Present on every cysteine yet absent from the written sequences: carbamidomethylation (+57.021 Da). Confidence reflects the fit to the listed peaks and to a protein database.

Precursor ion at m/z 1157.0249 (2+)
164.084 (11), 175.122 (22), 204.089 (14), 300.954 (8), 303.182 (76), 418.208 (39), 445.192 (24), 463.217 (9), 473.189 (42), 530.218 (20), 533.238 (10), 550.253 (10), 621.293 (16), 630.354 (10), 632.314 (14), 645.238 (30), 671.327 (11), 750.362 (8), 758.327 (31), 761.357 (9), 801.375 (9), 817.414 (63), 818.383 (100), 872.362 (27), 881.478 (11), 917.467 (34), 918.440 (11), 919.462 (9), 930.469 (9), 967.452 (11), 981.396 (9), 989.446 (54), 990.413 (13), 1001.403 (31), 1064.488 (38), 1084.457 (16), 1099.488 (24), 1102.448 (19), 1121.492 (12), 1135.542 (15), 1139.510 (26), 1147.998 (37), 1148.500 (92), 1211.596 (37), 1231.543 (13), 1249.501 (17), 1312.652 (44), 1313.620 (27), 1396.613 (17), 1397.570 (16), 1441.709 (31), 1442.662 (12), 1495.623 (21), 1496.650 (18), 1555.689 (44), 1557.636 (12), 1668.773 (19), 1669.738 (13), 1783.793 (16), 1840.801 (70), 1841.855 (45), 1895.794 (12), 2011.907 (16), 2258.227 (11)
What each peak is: y1 = 175.122, y3 = 303.182, y4 = 418.208, y5 = 533.238, y7 = 761.357, y10 = 1064.488, y14 = 1555.689, y15 = 1668.773, y16 = 1783.793, y17 = 1840.801, y18²⁺ = 989.446, y20²⁺ = 1099.488, b6 = 645.238, b8 = 872.362, b9 = 1001.403, b10 = 1102.448, b11 = 1249.501, b13 = 1495.623, b17 = 1895.794, precursor-H2O²⁺ = 1147.998, precursor-NH3²⁺ = 1148.500
Interpretation: N(deam)GYHGDLNETFFVGEVDDGAR
Chance of being right: 98%
Modified residues: deamidation on N1; Elemental formula: C100H141N27O37; Monoisotopic mass: 2311.9982 Da; Matched intensity: 44%; Bonds covered: 16 of 20; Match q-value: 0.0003; Protein: Methionine aminopeptidase 1 (METAP1, P53582); Residues: 226-246; Organism: Homo sapiens; Neutral mass: 2312.035 Da; Order taken from the database: G2-Y3, F12-V13, E15-V16, G19-A20

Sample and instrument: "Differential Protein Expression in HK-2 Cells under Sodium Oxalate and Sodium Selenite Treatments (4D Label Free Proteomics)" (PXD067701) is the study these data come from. Species sampled: Homo sapiens. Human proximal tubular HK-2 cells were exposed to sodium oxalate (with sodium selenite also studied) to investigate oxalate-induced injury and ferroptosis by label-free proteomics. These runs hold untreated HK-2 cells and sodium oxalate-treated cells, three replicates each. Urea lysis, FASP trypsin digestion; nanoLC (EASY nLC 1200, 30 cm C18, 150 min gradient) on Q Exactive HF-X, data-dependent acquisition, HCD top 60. Experimental condition: strain: HK-2; material: cells; treatment: sodium oxalate. Protein cleavage by trypsin. MS/MS fragmentation: HCD.